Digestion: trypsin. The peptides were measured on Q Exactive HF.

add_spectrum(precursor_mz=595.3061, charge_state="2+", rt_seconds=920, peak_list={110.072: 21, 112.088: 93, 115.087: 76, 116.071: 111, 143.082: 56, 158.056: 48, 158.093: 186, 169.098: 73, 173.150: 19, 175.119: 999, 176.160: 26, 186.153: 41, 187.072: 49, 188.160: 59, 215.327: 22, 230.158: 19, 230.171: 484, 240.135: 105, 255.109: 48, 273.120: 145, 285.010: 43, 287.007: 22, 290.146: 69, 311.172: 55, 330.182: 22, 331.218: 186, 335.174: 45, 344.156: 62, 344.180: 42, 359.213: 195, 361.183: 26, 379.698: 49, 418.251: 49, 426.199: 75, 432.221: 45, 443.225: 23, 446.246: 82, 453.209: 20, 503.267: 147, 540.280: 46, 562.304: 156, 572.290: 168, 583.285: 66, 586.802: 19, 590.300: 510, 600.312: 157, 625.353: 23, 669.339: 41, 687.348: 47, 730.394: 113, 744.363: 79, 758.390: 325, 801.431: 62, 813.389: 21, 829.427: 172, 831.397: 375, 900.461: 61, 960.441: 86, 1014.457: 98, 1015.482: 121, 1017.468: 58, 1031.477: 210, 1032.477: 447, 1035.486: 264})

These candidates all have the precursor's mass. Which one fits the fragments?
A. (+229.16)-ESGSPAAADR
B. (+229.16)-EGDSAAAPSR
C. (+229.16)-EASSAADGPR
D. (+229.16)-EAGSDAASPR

(+229.16)-ESGSPAAADR, labeled A. Tally of matched b and y ions: 16 for A, 5 for B, 4 for C and 4 for D.

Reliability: almost certain, 99%
Assigned peaks: 175.119 y1, 590.300 b4, 230.171 cleaved tag, 831.397 y9, 758.390 b6, 359.213 b1, 158.093 y1-17, 331.218 a1, 829.427 b7, 572.290 b4-18, 600.312 y6, 562.304 a4, 503.267 b3, 273.120 y2-17, 1015.482 b9, 730.394 a6, 240.135 internal PAA, 112.088 Imm-R-17, 446.246 b2, 744.363 y8, 115.087 internal AA-28, 426.199 internal PAAAD, 169.098 internal PA, 290.146 y2, 583.285 y6-17, 344.156 y3-17, 801.431 a7, 900.461 b8, 143.082 internal AA, 311.172 internal PAAA, 418.251 a2, 187.072 internal AD, 687.348 b5, 335.174 y7-18^2, 432.221 y4, 669.339 b5-18, 361.183 y3, 813.389 y9-18